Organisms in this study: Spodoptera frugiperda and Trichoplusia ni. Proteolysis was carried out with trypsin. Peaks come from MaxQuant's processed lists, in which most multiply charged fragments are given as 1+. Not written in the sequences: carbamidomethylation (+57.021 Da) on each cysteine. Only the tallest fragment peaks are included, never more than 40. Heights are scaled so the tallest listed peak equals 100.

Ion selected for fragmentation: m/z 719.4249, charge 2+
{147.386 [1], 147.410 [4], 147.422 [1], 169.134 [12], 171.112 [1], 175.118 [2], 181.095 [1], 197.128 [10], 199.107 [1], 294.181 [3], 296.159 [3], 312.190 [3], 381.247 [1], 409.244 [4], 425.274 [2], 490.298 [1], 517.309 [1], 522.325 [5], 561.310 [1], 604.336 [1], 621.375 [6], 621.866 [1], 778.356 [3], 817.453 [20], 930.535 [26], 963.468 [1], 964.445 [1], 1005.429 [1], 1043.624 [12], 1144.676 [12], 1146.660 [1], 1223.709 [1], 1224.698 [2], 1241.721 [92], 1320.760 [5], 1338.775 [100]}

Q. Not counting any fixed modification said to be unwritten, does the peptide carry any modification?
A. None.

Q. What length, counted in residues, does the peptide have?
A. Peptide length = 14 residues.

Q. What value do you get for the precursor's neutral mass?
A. The neutral mass is 1436.835 Da, from (m/z − 1.00728) × 2.

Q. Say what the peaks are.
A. {"175.118": "y1 +R", "517.309": "y5", "604.336": "y6 +S", "817.453": "y8 +VN", "930.535": "y9 +I", "1043.624": "y10 +I", "1144.676": "y11 +T", "1241.721": "y12 +P", "1338.775": "y13 +P", "197.128": "b2 +VP", "294.181": "b3 +P", "1223.709": "y12-H2O", "1224.698": "y12-NH3", "1320.760": "y13-H2O", "490.298": "b5-H2O", "169.134": "a2", "171.112": "internal-GI", "181.095": "internal-PT-H2O", "199.107": "internal-PT", "296.159": "internal-PPT", "312.190": "internal-PTI", "409.244": "internal-PPTI", "425.274": "internal-PTII", "522.325": "internal-PPTII"}

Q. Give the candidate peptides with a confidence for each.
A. VPPTIIVNSAGITR
Confidence: firm
Alternative assignments: none in contention

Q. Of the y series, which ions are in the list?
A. y1, y5, y6, y8, y9, y10, y11, y12 and y13.

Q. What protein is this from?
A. (3R)-3-hydroxyacyl-CoA dehydrogenase (LOC113494539, A0A7E5VKA9, Trichoplusia ni), residues 90 to 103.

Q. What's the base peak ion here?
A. The ion observed at m/z 1338.775 is y13. It represents the last 13 residues (PPTIIVNSAGITR), charge 1+.

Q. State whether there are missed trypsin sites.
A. None were missed.